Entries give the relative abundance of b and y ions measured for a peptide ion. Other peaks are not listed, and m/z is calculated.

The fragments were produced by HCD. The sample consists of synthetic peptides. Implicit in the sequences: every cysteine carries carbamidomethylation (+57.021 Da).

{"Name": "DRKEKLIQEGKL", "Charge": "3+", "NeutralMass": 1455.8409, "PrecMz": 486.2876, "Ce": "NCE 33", "masses": [132.102,260.197,265.140,272.135,287.663,317.218,329.188,344.205,385.730,400.230,400.747,442.272,446.261,464.795,506.301,529.273,570.822,574.320,593.364,599.333,657.368,663.380,687.404,770.452,800.488,883.536,1011.595,1140.637,1197.659], "heights": [81.0,19.0,2.0,7.0,2.0,33.0,58.0,10.0,96.0,9.0,3.0,100.0,25.0,2.0,32.0,17.0,50.0,38.0,4.0,77.0,40.0,85.0,33.0,25.0,8.0,11.0,6.0,3.0,2.0], "assignment": ["y1","y2","b4^2","b2","y5^2","y3","b5^2","y6^2","b6^2","b3","y7^2","b7^2","y4","y8^2","b8^2","b4","b9^2","y5","y10^2","b10^2","b5","b11^2","y6","b6","y7","b7","b8","b9","b10"]}

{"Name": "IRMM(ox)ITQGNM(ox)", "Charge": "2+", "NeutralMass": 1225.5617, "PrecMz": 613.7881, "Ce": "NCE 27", "masses": [166.053,270.192,280.096,337.118,445.733,465.176,474.244,531.265,548.268,566.224,661.352,679.308,762.400,890.459,947.480,1061.523], "heights": [82.0,6.0,25.0,35.0,5.0,13.0,6.0,9.0,16.0,31.0,100.0,3.0,42.0,64.0,35.0,46.0], "assignment": ["y1","b2","y2","y3","b7^2","y4","b8^2","b9^2","b4","y5","b5","y6","b6","b7","b8","b9"]}

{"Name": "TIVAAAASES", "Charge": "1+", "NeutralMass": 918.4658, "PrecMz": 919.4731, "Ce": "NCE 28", "masses": [215.139,235.092,314.207,322.124,385.245,393.162,456.282,464.199,527.319,535.236,598.356,606.273,685.388,705.341,814.430], "heights": [32.9,3.7,42.7,9.8,58.5,7.3,81.7,11.0,100.0,11.0,46.3,8.5,13.4,6.1,6.1], "assignment": ["b2","y2","b3","y3","b4","y4","b5","y5","b6","y6","b7","y7","b8","y8","b9"]}

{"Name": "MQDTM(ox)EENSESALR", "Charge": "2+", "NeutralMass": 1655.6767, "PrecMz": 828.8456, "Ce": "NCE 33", "masses": [175.119,260.106,288.203,359.240,375.133,446.272,476.181,575.315,623.216,662.347,763.325,776.390,905.432,1034.475,1181.510,1282.558,1397.585], "heights": [61.0,80.0,21.0,22.0,42.0,55.0,11.0,23.0,6.0,42.0,4.0,75.0,88.0,100.0,30.0,29.0,58.0], "assignment": ["y1","b2","y2","y3","b3","y4","b4","y5","b5","y6","y13^2","y7","y8","y9","y10","y11","y12"]}

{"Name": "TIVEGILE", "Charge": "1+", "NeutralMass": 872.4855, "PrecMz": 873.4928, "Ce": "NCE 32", "masses": [148.060,215.139,261.145,314.207,374.229,431.250,443.250,500.271,560.293,613.356,659.361,726.440], "heights": [4.0,100.0,60.0,44.0,2.0,3.0,17.0,91.0,8.0,32.0,4.0,3.0], "assignment": ["y1","b2","y2","b3","y3","y4","b4","b5","y5","b6","y6","b7"]}

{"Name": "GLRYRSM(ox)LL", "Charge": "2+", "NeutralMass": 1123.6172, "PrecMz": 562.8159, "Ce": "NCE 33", "masses": [132.102,171.113,245.186,323.693,327.214,367.209,440.727,477.763,490.277,497.269,635.354,646.378,798.418], "heights": [100.0,55.6,100.0,88.9,77.8,44.4,55.6,22.2,11.1,66.7,22.2,11.1,100.0], "assignment": ["y1","b2","y2","b5^2","b3","b6^2","b7^2","y7^2","b4","b8^2","y5","b5","y6"]}

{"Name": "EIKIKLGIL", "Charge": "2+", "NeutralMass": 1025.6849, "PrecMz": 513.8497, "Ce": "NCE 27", "masses": [132.102,243.134,245.186,371.229,392.786,415.292,448.302,449.328,484.313,543.386,656.471,725.492,782.513,784.565,895.598], "heights": [34.0,21.0,17.0,5.0,83.0,6.0,32.0,55.0,10.0,60.0,85.0,5.0,5.0,100.0,13.0], "assignment": ["y1","b2","y2","b3","y7^2","y4","b8^2","y8^2","b4","y5","y6","b6","b7","y7","b8"]}

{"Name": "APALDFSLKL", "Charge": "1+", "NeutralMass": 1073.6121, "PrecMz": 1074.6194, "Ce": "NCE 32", "masses": [169.097,240.134,260.197,353.218,373.281,460.313,468.245,607.381,615.314,702.346,722.408,815.430,835.492,906.529,943.525,1003.582], "heights": [53.0,66.0,49.0,40.0,9.0,30.0,100.0,72.0,55.0,72.0,30.0,93.0,23.0,7.0,44.0,15.0], "assignment": ["b2","b3","y2","b4","y3","y4","b5","y5","b6","b7","y6","b8","y7","y8","b9","y9"]}

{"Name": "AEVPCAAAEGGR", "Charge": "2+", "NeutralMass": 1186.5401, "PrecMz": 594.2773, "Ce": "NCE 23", "masses": [201.087,289.162,300.155,444.703,489.242,494.237,560.279,631.316,791.346,888.399,987.468], "heights": [18.0,1.0,12.0,100.0,2.0,18.0,2.0,2.0,2.0,41.0,2.0], "assignment": ["b2","y3","b3","y9^2","y5","y10^2","y6","y7","y8","y9","y10"]}

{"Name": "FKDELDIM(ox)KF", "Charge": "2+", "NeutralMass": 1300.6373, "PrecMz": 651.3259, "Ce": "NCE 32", "masses": [166.086,276.171,294.181,391.198,441.217,520.240,554.301,577.792,633.324,669.328,748.351,782.412,861.435,911.454,1008.471,1026.481,1154.576], "heights": [31.0,69.0,74.0,34.0,58.0,12.0,35.0,51.0,30.0,33.0,34.0,22.0,39.0,19.0,28.0,100.0,9.0], "assignment": ["y1","b2","y2","b3","y3","b4","y4","y9^2","b5","y5","b6","y6","b7","y7","b8","y8","y9"]}

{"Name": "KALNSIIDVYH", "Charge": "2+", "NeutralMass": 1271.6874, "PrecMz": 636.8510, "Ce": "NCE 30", "masses": [156.077,200.139,313.223,319.140,418.208,427.266,428.250,514.298,533.235,627.382,646.320,740.466,759.404,846.436,855.493,954.562,960.479,1073.563,1117.625,1144.600], "heights": [100.0,8.0,8.0,34.0,13.0,1.0,4.0,3.0,11.0,7.0,14.0,5.0,7.0,10.0,17.0,16.0,10.0,12.0,18.0,9.0], "assignment": ["y1","b2","b3","y2","y3","b4","b8^2","b5","y4","b6","y5","b7","y6","y7","b8","b9","y8","y9","b10","y10"]}

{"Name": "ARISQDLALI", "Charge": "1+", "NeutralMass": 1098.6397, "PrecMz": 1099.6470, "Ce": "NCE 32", "masses": [228.146,341.230,428.262,556.320,671.347,784.431,855.468,968.552], "heights": [5.0,3.0,3.0,6.0,100.0,5.0,8.0,14.0], "assignment": ["b2","b3","b4","b5","b6","b7","b8","b9"]}

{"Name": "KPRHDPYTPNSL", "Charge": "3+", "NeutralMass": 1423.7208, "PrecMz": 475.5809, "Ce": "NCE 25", "masses": [132.102,219.134,317.675,430.230,447.733,498.257,546.783,603.804,634.342,647.320,894.458,995.506], "heights": [24.0,28.0,24.0,4.0,6.0,67.0,9.0,100.0,14.0,62.0,2.0,6.0], "assignment": ["y1","y2","b5^2","y4","b7^2","b8^2","b9^2","b10^2","b5","b11^2","b7","b8"]}

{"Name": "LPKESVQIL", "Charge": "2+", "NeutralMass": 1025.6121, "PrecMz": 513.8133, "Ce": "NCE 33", "masses": [132.102,211.144,245.186,339.239,391.724,448.266,457.271,468.282,555.314,654.382,782.441,816.483,895.525,913.535], "heights": [25.0,4.0,28.0,2.0,13.0,2.0,3.0,5.0,5.0,20.0,100.0,5.0,15.0,12.0], "assignment": ["y1","b2","y2","b3","b7^2","b8^2","y8^2","b4","b5","b6","b7","y7","b8","y8"]}